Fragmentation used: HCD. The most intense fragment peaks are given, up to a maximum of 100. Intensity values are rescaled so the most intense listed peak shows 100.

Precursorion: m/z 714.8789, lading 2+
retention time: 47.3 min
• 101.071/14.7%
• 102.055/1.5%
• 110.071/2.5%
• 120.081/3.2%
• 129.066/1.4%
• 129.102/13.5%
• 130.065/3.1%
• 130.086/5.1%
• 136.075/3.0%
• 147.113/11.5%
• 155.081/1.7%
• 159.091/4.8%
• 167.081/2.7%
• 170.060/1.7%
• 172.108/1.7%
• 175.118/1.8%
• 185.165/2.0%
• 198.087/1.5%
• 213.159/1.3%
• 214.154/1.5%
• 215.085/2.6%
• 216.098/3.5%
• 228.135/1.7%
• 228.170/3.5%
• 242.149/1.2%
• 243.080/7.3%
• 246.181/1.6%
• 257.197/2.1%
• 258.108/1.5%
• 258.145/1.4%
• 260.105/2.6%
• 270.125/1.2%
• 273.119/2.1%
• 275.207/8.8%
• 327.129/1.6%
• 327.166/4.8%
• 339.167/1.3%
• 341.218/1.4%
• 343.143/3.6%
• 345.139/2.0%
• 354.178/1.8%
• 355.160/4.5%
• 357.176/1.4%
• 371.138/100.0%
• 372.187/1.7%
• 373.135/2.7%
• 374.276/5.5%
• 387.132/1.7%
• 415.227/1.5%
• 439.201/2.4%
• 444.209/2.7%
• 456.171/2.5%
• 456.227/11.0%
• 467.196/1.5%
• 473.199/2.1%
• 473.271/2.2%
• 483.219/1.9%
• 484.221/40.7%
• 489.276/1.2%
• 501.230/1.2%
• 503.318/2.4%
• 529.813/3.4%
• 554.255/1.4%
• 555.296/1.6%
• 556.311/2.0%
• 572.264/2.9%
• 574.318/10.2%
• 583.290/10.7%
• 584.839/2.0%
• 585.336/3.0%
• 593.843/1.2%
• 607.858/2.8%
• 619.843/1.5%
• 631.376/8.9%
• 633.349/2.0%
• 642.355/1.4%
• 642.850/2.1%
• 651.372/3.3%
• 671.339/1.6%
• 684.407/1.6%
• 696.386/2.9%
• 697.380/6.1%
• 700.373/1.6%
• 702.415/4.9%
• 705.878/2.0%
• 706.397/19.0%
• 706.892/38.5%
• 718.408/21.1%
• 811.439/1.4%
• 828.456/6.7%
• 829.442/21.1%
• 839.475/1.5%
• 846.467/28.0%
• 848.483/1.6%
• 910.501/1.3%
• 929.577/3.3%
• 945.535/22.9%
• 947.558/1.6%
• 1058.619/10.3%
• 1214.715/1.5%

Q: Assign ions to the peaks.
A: 147.113 y1 +K, 275.207 y2 +K, 374.276 y3 +V, 503.318 y4 +E, 631.376 y6 +GA, 718.408 y7 +S, 846.467 y8 +Q, 945.535 y9 +V, 473.271 y9++, 1058.619 y10 +L, 529.813 y10++, 593.843 y11++ +Q, 243.080 b2 +[Gln->pyro-Glu]-QM, 371.138 b3 +Q, 484.221 b4 +L, 583.290 b5 +V, 129.102 y1-H2O, 130.086 y1-NH3, 257.197 y2-H2O, 828.456 y8-H2O, 829.442 y8-NH3, 415.227 y8-NH3++, 584.839 y11-H2O++, 467.196 b4-NH3, 215.085 a2, 343.143 a3, 456.227 a4, 555.296 a5, 705.878 parent-H2O++, 129.066 internal GA, 185.165 internal LV-CO, 198.087 internal QS-H2O, 213.159 internal LV, 214.154 internal QL-CO, 216.098 internal QS, 228.135 internal VQ, 228.170 internal VK, 242.149 internal QL, 258.108 internal GAE, 260.105 internal MQ, 273.119 internal QSG, 341.218 internal QLV, 345.139 internal SGAE, 357.176 internal GAEV, 372.187 internal VQSG, 101.071 imm. Q, 102.055 imm. E

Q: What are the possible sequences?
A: [Gln->pyro-Glu]-QMQLVQSGAEVKK
Certainty: 99%